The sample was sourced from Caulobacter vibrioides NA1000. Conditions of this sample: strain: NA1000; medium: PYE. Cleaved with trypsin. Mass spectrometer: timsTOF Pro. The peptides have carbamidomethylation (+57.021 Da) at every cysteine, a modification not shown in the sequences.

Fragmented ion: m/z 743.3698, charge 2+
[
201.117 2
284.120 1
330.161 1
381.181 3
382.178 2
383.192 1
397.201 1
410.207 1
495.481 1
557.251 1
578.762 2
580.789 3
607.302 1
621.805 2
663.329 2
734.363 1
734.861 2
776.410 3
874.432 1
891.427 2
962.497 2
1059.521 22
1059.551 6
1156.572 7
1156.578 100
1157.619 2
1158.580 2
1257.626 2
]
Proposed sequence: DLTPPADITNAMAR
Estimated probability: 90%
Modifications: none | Calculated monoisotopic mass: 1484.7293 Da | Intensity explained: 77% | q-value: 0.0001 | Protein's organism: Caulobacter vibrioides | Order not fixed by the main ion series: D1-L2, P5-A6, T9-R14
Explained peaks: 330.161 is b3, 663.329 is y6, 734.363 is prec-H2O(2+), 734.861 is prec-NH3(2+), 776.410 is y7, 891.427 is y8, 1059.521 is y10, 1156.578 is y11, 1257.626 is y12